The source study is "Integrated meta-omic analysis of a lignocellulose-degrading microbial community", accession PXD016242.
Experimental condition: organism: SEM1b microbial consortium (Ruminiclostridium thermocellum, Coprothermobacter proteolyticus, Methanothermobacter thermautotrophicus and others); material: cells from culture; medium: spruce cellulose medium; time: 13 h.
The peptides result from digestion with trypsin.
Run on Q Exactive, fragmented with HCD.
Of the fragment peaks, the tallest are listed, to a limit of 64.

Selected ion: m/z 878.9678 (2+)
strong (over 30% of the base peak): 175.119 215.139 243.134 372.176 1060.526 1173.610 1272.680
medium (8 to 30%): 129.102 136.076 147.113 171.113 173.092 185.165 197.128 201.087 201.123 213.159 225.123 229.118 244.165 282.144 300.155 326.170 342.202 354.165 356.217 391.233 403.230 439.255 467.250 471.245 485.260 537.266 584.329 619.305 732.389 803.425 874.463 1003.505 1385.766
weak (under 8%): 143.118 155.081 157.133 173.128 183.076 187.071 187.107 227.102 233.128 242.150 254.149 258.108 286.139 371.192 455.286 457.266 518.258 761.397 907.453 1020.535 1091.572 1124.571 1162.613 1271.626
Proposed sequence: ELEIVLGEAALTDLDR
How sure: very strong, 99%
Formula: C76H129N19O28; Theoretical neutral mass: 1755.9254 Da; Mass error: -2.5 ppm; Share of listed intensity explained: 76%; Order taken from the database: E1-L2, L14-D15
Assigned peaks: 143.118 -> int(LG-CO), 171.113 -> int(LG), 173.092 -> int(EA-CO), 175.119 -> y1, 183.076 -> int(EA-H2O), 185.165 -> int(IV-CO), 187.071 -> int(GE), 201.087 -> int(EA), 201.123 -> int(DL-CO), 213.159 -> int(IV), 215.139 -> a2, 225.123 -> b2-H2O, 229.118 -> int(DL), 243.134 -> b2, 258.108 -> int(GEA), 282.144 -> int(LGE-H2O), 300.155 -> int(LGE), 342.202 -> int(EIV), 354.165 -> b3-H2O, 356.217 -> int(LEI), 371.192 -> int(LGEA), 372.176 -> b3, 403.230 -> y3, 455.286 -> int(LEIV), 457.266 -> a4, 467.250 -> b4-H2O, 485.260 -> b4, 518.258 -> y4, 584.329 -> b5, 619.305 -> y5, 732.389 -> y6, 803.425 -> y7, 874.463 -> y8, 1003.505 -> y9, 1060.526 -> y10, 1173.610 -> y11, 1272.680 -> y12, 1385.766 -> y13